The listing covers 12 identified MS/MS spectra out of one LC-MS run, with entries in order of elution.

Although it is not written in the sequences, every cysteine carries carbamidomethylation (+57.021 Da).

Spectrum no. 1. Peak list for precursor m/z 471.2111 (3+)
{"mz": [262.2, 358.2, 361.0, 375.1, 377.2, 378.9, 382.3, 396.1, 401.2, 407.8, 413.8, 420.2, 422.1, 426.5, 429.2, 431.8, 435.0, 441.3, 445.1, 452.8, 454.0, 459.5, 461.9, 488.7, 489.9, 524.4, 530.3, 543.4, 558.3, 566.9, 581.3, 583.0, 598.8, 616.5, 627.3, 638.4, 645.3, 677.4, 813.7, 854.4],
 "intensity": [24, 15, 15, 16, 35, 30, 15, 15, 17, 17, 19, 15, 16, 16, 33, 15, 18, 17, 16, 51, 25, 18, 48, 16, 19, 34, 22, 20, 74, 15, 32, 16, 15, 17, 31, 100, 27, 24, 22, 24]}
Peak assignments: 638.4 [y6]; 558.3 [b6]; 377.2 [y3]; 524.4 [y4]; 429.2 [b5]; 581.3 [y5]; 627.3 [b7-H2O]; 378.9 [b8-H2O²⁺]; 645.3 [b7]; 854.4 [y8]; 262.2 [y2]; 530.3 [a6]; 401.2 [a5]; 566.9 [b12-H2O²⁺]; 358.2 [b4]
Rank 1: RGGSAESEGGFDSR
ID confidence: 0.99
Lower-ranked matches: none in contention

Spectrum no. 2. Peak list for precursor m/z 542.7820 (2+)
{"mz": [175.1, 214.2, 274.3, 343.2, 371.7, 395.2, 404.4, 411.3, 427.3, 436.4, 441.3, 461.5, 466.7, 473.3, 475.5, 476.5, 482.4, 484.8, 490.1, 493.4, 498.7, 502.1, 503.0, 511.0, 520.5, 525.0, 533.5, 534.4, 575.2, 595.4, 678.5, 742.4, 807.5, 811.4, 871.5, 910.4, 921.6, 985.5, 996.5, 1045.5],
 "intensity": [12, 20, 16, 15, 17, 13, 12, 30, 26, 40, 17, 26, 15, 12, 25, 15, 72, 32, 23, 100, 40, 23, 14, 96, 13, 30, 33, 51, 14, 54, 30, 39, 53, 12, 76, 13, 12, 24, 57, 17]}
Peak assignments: 493.4 [y8²⁺]; 871.5 [y7]; 482.4 [y4]; 595.4 [y5]; 436.4 [y7²⁺]; 742.4 [y6]; 533.5 [p-H2O²⁺]; 411.3 [y3]; 427.3 [y7-H2O²⁺]; 985.5 [y8]; 490.1 [b4]; 214.2 [b2]; 371.7 [y6²⁺]; 274.3 [y2]; 343.2 [b3]; 910.4 [b8]; 175.1 [y1]; 811.4 [b7]
Rank 1: VNEM(ox)IAHVR
ID confidence: 0.99
Lower-ranked matches: none in contention

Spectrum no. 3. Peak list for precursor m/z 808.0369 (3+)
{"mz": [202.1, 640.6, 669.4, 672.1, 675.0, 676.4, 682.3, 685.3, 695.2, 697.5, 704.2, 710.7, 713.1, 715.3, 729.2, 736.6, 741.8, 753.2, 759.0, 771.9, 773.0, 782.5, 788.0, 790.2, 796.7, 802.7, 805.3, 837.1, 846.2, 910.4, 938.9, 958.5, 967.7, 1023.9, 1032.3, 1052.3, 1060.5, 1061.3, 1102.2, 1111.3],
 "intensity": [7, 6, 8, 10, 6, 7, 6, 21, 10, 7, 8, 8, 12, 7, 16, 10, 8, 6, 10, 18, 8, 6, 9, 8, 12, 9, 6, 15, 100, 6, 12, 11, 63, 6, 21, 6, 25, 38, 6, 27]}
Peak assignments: 846.2 [y14²⁺]; 967.7 [y17²⁺]; 1111.3 [y20²⁺]; 1060.5 [y19²⁺]; 1032.3 [y18²⁺ or b19²⁺]; 837.1 [y14-H2O²⁺]; 938.9 [y16²⁺]; 958.5 [y17-H2O²⁺]; 759.0 [b15²⁺]; 704.2 [a8]; 715.3 [b8-NH3]; 202.1 [b2]; 910.4 [y15²⁺]; 1102.2 [y20-H2O²⁺]
Rank 1: SNTGEGGEPPERFGTEKECNVK
ID confidence: 0.90
Lower-ranked matches: none in contention

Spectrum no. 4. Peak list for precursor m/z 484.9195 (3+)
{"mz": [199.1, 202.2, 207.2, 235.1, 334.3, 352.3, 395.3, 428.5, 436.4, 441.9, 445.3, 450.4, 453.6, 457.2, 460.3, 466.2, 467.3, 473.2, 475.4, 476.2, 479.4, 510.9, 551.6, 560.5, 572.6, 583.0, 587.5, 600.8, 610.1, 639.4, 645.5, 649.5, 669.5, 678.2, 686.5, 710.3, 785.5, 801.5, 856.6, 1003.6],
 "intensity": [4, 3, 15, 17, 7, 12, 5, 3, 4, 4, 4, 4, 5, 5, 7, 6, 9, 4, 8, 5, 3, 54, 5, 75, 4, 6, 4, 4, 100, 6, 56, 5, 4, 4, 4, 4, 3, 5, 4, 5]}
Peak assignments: 610.1 [y11²⁺]; 560.5 [y10²⁺]; 645.5 [y12²⁺]; 510.9 [y9²⁺]; 235.1 [b2]; 207.2 [a2]; 352.3 [y6²⁺]; 460.3 [y8²⁺]; 334.3 [b3]; 473.2 [y4]
Rank 1: YAVVTTDETAARR
ID confidence: 0.99
Lower-ranked matches: none in contention

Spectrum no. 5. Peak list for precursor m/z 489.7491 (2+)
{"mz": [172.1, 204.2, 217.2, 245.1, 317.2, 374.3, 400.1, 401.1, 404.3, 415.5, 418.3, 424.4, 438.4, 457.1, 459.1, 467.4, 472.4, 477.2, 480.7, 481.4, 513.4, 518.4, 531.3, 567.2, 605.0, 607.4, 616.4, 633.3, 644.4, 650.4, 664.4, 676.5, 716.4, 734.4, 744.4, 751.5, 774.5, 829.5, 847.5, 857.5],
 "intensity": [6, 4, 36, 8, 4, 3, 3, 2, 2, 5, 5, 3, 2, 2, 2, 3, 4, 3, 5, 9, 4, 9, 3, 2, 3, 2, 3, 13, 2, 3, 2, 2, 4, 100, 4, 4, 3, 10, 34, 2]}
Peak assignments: 734.4 [y7]; 217.2 [a2]; 847.5 [y8]; 633.3 [y6]; 829.5 [y8-H2O]; 518.4 [y5]; 245.1 [b2]; 716.4 [y7-H2O]; 317.2 [y3]; 204.2 [y2]; 616.4 [y6-NH3]; 424.4 [y8²⁺]; 404.3 [y4]
Rank 1: MLTDNSLGK
ID confidence: 0.99
Lower-ranked matches: none in contention

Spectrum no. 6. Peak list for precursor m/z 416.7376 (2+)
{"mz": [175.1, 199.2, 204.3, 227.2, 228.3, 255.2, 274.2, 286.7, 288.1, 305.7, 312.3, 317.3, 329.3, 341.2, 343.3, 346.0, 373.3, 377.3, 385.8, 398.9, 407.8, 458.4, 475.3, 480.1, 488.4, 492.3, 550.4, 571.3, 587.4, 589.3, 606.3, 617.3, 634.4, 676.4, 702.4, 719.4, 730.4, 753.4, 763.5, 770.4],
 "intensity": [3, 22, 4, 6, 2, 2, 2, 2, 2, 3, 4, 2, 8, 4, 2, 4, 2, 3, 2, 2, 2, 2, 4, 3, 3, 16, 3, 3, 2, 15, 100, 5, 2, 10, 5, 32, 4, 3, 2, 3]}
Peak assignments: 606.3 [y5]; 719.4 [y6]; 199.2 [a2]; 492.3 [y4]; 589.3 [y5-NH3]; 329.3 [y3]; 227.2 [b2]; 702.4 [y6-NH3]; 341.2 [b3]; 475.3 [y4-NH3]; 312.3 [y3-NH3]; 175.1 [y1]; 407.8 [p-H2O²⁺]; 255.2 [y2-NH3]
Rank 1: LLNYGPR
ID confidence: 0.99
Lower-ranked matches: none in contention

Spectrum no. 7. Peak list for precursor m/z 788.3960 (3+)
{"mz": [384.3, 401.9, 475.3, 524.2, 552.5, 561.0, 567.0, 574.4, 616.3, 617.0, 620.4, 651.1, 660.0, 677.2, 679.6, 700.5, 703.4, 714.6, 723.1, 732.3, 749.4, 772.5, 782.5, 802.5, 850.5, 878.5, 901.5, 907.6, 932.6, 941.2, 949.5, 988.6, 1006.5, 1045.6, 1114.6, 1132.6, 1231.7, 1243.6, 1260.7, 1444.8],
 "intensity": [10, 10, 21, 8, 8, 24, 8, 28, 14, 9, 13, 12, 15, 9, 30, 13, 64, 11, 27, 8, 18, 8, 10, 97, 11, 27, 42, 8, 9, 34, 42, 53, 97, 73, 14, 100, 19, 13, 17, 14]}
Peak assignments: 1132.6 [y10]; 802.5 [y6]; 1006.5 [b10]; 1045.6 [y9]; 703.4 [y5]; 988.6 [y8]; 949.5 [b9]; 901.5 [y7]; 941.2 [y17²⁺]; 679.6 [y12²⁺ or b14-H2O²⁺]; 574.4 [y4]; 723.1 [b15-H2O²⁺]; 878.5 [b8]; 475.3 [y3]; 1231.7 [b12]; 749.4 [b7]; 1260.7 [y11]; 660.0 [b13²⁺]; 616.3 [b12²⁺]; 1444.8 [b15-H2O]; 1114.6 [y10-H2O]; 1243.6 [y11-NH3]; 620.4 [b6]; 651.1 [b13-H2O²⁺]; 850.5 [a8]; 782.5 [p-H2O³⁺]; 401.9 [y6²⁺]; 384.3 [b4]; 552.5 [b11²⁺]; 772.5 [b16-H2O²⁺]; 567.0 [y10²⁺]
Rank 1: VGNLVHEEAGPQSGSVVEVYHR
ID confidence: 0.99
Lower-ranked matches: none in contention

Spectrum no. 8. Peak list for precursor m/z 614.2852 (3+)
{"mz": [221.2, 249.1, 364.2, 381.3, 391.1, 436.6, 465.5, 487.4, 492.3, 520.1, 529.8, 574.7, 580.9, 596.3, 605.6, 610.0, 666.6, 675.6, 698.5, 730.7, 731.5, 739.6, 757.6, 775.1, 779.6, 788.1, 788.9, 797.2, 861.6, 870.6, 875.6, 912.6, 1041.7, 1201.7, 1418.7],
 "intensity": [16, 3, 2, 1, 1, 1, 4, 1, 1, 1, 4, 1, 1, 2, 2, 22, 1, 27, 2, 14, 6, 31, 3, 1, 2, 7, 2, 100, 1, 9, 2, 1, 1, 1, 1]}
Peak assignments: 797.2 [y14²⁺]; 739.6 [y13²⁺]; 675.6 [y12²⁺]; 610.0 [y11²⁺]; 221.2 [a2]; 730.7 [y13-H2O²⁺]; 870.6 [y15²⁺]; 788.1 [y14-H2O²⁺]; 529.8 [y10²⁺]; 465.5 [y9²⁺]; 249.1 [b2]; 698.5 [y7-NH3]; 364.2 [b3]; 492.3 [b4]
Rank 1: TFDQMCETIAQGGARR
ID confidence: 0.90
Lower-ranked matches: none in contention

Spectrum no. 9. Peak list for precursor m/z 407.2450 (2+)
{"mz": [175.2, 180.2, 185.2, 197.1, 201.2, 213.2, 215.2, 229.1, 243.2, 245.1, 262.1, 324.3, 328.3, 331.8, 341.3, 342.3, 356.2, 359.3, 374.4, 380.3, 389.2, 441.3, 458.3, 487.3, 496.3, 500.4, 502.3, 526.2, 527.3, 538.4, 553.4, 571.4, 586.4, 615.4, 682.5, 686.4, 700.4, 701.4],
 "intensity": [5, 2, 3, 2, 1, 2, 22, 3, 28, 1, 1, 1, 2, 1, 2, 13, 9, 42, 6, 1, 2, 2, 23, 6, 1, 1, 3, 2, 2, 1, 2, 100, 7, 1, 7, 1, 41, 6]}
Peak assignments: 571.4 [y5]; 359.3 [y3]; 700.4 [y6]; 243.2 [b2]; 458.3 [y4]; 215.2 [a2]; 356.2 [b3]; 682.5 [y6-H2O]; 701.4 [y6 isotope]; 175.2 [y1]; 328.3 [a3]; 341.3 [y3-H2O]
Rank 1: LELVPSR
ID confidence: 0.99
Lower-ranked matches: none in contention

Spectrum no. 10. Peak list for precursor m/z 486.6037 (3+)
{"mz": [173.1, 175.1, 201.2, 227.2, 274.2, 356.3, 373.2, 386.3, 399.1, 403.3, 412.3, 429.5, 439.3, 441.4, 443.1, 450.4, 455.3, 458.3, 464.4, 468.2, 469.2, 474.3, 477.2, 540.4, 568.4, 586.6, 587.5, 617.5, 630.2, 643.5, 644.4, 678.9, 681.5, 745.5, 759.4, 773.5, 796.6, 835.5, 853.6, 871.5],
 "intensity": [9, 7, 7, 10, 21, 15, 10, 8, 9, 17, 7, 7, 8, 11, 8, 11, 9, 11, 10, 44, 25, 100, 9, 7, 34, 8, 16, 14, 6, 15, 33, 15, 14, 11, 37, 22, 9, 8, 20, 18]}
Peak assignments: 474.3 [y4]; 759.4 [y7]; 568.4 [b6-H2O]; 644.4 [y6]; 274.2 [y2]; 871.5 [b9]; 403.3 [y3]; 587.5 [y5]; 681.5 [b7-H2O]; 173.1 [a2]; 455.3 [b5-H2O]; 201.2 [b2]; 175.1 [y1]
Rank 1: EAGKSLLDGIAEVR
ID confidence: 0.99
Lower-ranked matches: none in contention

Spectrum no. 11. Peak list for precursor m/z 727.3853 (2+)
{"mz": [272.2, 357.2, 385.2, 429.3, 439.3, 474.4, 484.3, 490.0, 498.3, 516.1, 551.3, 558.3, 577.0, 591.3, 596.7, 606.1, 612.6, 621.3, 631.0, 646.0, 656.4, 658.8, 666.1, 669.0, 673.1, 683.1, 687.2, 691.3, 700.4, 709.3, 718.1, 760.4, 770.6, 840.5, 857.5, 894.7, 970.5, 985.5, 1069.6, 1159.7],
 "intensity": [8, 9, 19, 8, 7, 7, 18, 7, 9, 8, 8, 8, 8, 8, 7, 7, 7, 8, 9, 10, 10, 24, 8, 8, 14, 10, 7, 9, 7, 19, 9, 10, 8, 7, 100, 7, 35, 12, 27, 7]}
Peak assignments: 857.5 [y8]; 970.5 [y9]; 1069.6 [y10]; 385.2 [b4]; 484.3 [b5]; 760.4 [y7]; 357.2 [a4]; 272.2 [b3]; 429.3 [y8²⁺]; 840.5 [y8-NH3]; 474.4 [y4]
Rank 1: GVDIVIPGNDDAIR
ID confidence: 0.90
Lower-ranked matches: none in contention

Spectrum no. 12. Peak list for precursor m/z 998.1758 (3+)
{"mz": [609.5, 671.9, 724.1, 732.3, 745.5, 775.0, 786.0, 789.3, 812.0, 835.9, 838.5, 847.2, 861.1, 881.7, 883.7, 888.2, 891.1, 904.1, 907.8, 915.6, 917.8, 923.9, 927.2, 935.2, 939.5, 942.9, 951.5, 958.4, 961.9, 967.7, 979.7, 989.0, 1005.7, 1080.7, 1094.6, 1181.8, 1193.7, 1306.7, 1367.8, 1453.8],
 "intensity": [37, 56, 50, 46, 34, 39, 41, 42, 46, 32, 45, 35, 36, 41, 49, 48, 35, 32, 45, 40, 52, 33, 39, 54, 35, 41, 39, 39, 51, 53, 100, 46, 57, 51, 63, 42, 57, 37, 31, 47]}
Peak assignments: 1005.7 [y9]; 967.7 [b8]; 1080.7 [b9]; 838.5 [b7]; 1181.8 [b10]; 609.5 [y5 or b5]; 1367.8 [b12]
Rank 1: RLPEIDNEITGETTAAFEPAIDYVVTK
ID confidence: 0.90
Lower-ranked matches: none in contention

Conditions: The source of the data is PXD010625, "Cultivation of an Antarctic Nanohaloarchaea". Sample details: run type: fraction series; organism: Candidatus Nanohaloarchaeum antarcticus with Halorubrum lacusprofundi (enrichment co-culture); material: cells (whole cell protein extract); extract: SDS-PAGE gel slice, in-gel trypsin digest; fraction: gel slice 175-315 kDa. The proteins had been digested by trypsin. Measured on Orbitrap Fusion Lumos. Fragments were measured at unit resolution, so match them within 0.5 m/z.